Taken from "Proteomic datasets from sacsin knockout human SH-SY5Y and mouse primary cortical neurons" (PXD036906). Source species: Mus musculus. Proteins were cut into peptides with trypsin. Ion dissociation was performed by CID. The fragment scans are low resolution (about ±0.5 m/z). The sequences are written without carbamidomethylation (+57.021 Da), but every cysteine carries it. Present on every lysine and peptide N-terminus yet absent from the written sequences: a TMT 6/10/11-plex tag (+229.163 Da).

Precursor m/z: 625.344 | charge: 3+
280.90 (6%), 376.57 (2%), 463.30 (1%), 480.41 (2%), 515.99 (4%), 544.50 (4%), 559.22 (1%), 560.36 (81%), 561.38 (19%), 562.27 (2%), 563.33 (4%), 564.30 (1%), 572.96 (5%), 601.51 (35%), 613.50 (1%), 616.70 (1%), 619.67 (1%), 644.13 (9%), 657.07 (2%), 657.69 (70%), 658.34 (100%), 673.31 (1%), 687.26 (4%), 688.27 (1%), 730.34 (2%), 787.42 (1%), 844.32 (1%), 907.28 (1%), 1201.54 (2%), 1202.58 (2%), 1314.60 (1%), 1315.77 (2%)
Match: TWGDAGAAAGGGIPSK [90%]
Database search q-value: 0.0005
Source protein: cAMP-dependent protein kinase type II-beta regulatory subunit (Prkar2b, P31324)
Observed mass: 1873.010 Da
Residues whose order the peaks leave open: T1-A9, S15-K16
Peaks accounted for:
m/z 280.90: y3^2
m/z 463.30: y2
m/z 515.99: b9^2
m/z 544.50: b10^2
m/z 560.36: y3
m/z 561.38: y3 13C
m/z 572.96: b11^2
m/z 601.51: b12^2
m/z 657.69: b13^2
m/z 1201.54: b12
m/z 1202.58: b12 13C
m/z 1314.60: b13